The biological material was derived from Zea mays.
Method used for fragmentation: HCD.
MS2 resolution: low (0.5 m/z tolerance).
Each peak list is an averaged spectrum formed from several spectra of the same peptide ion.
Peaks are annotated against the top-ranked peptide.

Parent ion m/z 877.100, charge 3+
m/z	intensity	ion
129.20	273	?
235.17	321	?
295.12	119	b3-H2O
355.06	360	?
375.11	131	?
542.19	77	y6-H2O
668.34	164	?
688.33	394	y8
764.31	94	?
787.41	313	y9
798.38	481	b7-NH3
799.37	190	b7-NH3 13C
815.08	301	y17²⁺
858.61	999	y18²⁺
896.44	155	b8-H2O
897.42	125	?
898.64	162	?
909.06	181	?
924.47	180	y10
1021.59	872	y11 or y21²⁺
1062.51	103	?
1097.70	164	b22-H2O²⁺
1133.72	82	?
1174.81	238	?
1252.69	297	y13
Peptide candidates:
- QPSQFNLVSGTSMAC[+57.0215]PHVAGAAATVK: 0.90
Elemental formula: C112H181N33O36S2
Calculated monoisotopic mass: 2628.2788 Da
Matched intensity: 67%
Bond coverage: 6 of 25
Order not fixed by the main ion series: Q1-V8, G10-M13, A14-P16, A19-K26